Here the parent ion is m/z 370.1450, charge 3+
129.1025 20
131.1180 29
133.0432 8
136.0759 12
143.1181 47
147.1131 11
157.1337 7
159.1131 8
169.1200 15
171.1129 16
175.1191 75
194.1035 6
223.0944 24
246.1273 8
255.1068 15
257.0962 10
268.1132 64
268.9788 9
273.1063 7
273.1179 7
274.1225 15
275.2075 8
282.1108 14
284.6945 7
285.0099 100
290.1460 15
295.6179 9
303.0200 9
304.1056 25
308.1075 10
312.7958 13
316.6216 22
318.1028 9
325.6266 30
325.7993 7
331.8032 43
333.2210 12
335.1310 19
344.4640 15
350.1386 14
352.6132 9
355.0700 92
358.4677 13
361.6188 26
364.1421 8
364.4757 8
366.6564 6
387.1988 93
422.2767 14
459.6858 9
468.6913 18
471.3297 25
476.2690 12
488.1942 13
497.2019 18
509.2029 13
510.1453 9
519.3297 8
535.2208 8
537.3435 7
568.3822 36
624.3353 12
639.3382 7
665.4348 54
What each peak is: 175.1191: y1 +R; 290.1460: y2 +D; 387.1988: y3 +P; 194.1035: y3²⁺; 468.6913: y8²⁺; 312.7958: y8³⁺; 497.2019: y9²⁺ +G; 331.8032: y9³⁺; 273.1179: y2-NH3; 459.6858: y8-H2O²⁺; 488.1942: y9-H2O²⁺; 364.1421: precursor-H2O³⁺; 364.4757: precursor-H2O³⁺ iso1
Likeliest peptide: DGGELPDPDR plus a calcium ion in place of two protons (+37.947 Da), site not determined, 0.90
Source protein: Cell adhesion molecule 2 (CADM2, Q8N3J6) | Protein positions: 264-273 | Species: Homo sapiens | Precursor neutral mass: 1107.413 Da

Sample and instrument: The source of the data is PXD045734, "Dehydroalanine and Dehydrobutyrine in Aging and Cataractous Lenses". Sample from Homo sapiens. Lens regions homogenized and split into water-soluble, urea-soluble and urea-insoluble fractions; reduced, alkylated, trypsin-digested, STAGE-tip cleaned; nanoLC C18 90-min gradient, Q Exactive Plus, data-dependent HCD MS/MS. Protease used: trypsin. Fragmentation: HCD.